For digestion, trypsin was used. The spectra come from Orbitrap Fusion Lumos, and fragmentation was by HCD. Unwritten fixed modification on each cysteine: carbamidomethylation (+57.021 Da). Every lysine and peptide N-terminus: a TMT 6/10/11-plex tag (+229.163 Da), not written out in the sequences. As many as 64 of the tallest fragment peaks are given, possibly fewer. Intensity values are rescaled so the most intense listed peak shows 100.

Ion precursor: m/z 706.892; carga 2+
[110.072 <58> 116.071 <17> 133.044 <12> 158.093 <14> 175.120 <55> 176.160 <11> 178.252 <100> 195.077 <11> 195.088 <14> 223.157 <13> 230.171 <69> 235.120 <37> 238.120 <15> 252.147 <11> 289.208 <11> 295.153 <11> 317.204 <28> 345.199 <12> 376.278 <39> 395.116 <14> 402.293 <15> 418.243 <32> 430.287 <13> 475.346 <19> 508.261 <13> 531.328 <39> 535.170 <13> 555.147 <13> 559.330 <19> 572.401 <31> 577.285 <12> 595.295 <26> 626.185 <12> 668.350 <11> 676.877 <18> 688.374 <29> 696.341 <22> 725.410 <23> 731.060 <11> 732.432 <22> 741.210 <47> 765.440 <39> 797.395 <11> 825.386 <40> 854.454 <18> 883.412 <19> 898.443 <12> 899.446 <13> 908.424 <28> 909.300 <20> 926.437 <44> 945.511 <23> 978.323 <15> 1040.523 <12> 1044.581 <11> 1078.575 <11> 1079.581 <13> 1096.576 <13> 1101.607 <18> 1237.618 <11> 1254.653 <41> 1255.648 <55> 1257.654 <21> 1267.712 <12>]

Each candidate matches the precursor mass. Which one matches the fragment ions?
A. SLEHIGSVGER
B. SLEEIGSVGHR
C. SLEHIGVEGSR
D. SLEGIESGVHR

SLEEIGSVGHR (B).

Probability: 99%
Explained peaks:
imm(H)	110.07
y1-NH3	158.09
y1	175.12
cleaved tag	230.17
a1	289.21
y2-NH3	295.15
b1	317.20
a2	402.29
b2	430.29
a3	531.33
b3	559.33
y6-NH3	595.30
b4	688.37
y7	725.41
y8	854.45
b7	945.51
b8	1044.58
y10-H2O	1078.58
y10-H2O isotope	1079.58
y10	1096.58
b9	1101.61